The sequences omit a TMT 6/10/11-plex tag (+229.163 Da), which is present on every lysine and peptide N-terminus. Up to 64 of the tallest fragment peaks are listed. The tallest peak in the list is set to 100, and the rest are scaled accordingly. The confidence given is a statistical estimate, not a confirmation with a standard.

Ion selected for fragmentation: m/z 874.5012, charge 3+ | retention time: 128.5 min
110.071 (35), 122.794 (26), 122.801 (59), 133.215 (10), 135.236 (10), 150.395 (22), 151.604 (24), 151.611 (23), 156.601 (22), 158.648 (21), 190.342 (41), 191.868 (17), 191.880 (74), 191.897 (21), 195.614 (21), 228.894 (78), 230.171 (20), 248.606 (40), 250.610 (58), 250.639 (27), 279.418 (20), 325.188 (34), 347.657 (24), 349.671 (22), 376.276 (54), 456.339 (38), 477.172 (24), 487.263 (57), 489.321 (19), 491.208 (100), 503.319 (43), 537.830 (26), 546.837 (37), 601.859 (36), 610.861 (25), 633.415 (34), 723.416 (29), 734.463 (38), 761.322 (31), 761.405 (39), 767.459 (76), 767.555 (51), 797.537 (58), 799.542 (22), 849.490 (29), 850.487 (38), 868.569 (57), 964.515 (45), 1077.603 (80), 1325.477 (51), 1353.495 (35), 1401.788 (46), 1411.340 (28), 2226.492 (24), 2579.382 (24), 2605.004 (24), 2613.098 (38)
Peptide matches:
1) LLIIDAHSQPQVIN(+0.98)DTGSIK - 99%
Precursor mass error: -0.9 ppm
Cleavages seen: 13 of 19
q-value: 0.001
Residues the ladder does not order: L1-L2, I3-D5, P10-Q11, G17-I19
Peak assignments: y1 376.28, y4 633.42, y5 734.46, y6 849.49, y7 964.52, y8 1077.60, y11 1401.79, b2 456.34, b5 797.54, b6 868.57, b7^2+ 503.32, b8^2+ 546.84, b9^2+ 610.86, b11^2+ 723.42, b8-H2O^2+ 537.83, b9-H2O^2+ 601.86, int(PQV) 325.19, H immonium 110.07, whole tag 230.17

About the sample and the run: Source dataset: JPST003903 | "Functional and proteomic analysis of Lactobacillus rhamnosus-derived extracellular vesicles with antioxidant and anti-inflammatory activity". This sample is of Lacticaseibacillus rhamnosus origin. Recorded for this sample: strain: BS-Pro-8 (KCTC 15876BP); material: bacterial vesicles (extracellular vesicles and cell-derived vesicles, pooled); method: TMT 6-plex, nano-LC C18, Orbitrap Exploris 480; tmt channels: extracellular vesicles and cell-derived vesicles. Protein digestion was performed with trypsin. Fragmentation: HCD.